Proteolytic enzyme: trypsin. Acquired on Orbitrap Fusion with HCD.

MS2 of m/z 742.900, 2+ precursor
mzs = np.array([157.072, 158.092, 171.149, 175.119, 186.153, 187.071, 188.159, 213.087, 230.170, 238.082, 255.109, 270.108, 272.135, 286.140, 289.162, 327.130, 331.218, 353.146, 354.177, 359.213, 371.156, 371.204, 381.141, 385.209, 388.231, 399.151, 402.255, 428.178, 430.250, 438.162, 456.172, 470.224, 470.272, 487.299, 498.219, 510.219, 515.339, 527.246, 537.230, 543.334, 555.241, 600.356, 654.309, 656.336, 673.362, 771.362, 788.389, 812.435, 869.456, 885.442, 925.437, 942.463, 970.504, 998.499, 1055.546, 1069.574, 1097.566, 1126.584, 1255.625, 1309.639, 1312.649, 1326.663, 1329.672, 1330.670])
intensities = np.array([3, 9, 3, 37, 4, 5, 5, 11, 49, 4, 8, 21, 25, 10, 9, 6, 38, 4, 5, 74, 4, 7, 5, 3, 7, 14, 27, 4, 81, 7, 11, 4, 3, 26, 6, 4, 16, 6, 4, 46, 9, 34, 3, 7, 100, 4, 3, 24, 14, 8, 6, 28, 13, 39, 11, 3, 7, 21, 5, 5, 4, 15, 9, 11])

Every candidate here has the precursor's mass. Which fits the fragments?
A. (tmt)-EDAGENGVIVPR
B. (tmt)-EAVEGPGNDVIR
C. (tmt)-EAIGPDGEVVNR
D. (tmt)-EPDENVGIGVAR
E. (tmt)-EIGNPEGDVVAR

(tmt)-EAIGPDGEVVNR, choice C. The b and y ions that match come to 3 for A, 8 for B, 18 for C, 4 for D and 4 for E.

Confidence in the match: 99%
Fragment annotation: 175.119 y1, 289.162 y2, 388.231 y3, 487.299 y4, 673.362 y6, 788.389 y7, 885.442 y8, 942.463 y9, 1055.546 y10, 1126.584 y11, 359.213 b1, 430.250 b2, 543.334 b3, 600.356 b4, 812.435 b6, 869.456 b7, 998.499 b8, 1097.566 b9, 158.092 y1-17, 272.135 y2-17, 371.204 y3-17, 470.272 y4-17, 656.336 y6-17, 771.362 y7-17, 925.437 y9-17, 331.218 a1, 402.255 a2, 515.339 a3, 970.504 a8, 1069.574 a9, 187.071 int. GE, 213.087 int. PD, 270.108 int. GPD, 286.140 int. GEV, 327.130 int. GPDG, 385.209 int. GEVV, 399.151 int. PDGE, 498.219 int. PDGEV, 230.170 whole tag